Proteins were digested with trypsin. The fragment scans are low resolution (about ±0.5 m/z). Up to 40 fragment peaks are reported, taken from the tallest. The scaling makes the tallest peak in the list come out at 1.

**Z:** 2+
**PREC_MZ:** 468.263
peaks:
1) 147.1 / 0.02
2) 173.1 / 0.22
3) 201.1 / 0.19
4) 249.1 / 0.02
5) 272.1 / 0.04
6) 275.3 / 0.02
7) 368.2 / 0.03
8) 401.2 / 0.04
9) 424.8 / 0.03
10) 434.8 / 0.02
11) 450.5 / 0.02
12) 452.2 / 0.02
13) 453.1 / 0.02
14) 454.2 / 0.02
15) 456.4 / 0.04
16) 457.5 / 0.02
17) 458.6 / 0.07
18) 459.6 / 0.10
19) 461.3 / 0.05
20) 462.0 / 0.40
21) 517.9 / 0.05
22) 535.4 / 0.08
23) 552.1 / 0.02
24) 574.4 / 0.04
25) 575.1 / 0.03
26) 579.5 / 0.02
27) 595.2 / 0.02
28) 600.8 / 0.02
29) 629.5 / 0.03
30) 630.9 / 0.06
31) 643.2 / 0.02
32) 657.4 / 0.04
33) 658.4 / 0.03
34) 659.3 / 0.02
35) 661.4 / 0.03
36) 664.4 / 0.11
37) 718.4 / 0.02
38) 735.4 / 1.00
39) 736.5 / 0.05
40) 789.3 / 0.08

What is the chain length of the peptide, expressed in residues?
Peptide length = 8 residues.

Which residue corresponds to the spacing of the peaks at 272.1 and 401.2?
The distance between the peaks is 129.1, which fits the residue mass of glutamate (E), 129.0.

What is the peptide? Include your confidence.
SLAEFLQK
ID confidence: 99%

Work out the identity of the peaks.
y6	735.4
a2	173.1
b2	201.1
y5	664.4
y4	535.4
b7	789.3
y6 M+1	736.5
b4	401.2
b3	272.1
y6++	368.2
y7++	424.8
b6	661.4
y1	147.1

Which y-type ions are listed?
y1, y4, y5, y6 and y7.

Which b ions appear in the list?
b2, b3, b4, b6 and b7.